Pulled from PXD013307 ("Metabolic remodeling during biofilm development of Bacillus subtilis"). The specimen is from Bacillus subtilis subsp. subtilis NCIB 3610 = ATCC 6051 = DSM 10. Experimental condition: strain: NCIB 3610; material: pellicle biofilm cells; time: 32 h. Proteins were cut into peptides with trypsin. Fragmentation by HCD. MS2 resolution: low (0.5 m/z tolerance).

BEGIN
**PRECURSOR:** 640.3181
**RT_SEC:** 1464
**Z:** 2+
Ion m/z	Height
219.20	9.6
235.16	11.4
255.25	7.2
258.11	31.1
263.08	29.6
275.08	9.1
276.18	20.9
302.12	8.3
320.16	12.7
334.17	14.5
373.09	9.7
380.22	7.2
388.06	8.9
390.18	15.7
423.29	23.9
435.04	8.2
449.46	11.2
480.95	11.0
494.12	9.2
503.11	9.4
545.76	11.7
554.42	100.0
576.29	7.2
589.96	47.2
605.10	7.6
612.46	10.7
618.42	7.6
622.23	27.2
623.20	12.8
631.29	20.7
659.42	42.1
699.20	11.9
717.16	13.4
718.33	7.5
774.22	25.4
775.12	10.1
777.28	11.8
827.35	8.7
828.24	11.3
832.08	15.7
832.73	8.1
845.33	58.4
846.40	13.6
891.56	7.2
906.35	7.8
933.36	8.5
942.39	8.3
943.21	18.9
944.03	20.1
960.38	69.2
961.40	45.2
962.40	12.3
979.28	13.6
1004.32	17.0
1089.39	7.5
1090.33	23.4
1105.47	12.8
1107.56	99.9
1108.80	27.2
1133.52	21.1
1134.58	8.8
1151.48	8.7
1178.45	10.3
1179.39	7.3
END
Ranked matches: {"TAFDADRLNEK": 0.50, "TAFDADRINEK": 0.50}
Mass alone cannot separate the I and L versions.
Peak labels for the leading candidate:
m/z 276.18: y2
m/z 390.18: y3
m/z 659.42: y5
m/z 845.33: y7
m/z 423.29: y7^2+
m/z 960.38: y8
m/z 480.95: y8^2+
m/z 1107.56: y9
m/z 554.42: y9^2+
m/z 1178.45: y10
m/z 589.96: y10^2+
m/z 320.16: b3
m/z 435.04: b4
m/z 777.28: b7
m/z 1004.32: b9
m/z 1133.52: b10
m/z 258.11: y2-H2O
m/z 1089.39: y9-H2O
m/z 302.12: b3-H2O
m/z 380.22: b7-H2O^2+
m/z 1105.47: a10
m/z 631.29: p-H2O^2+
m/z 846.40: y7 13C
m/z 961.40: y8 13C
m/z 1134.58: b10 13C
m/z 1179.39: y10 13C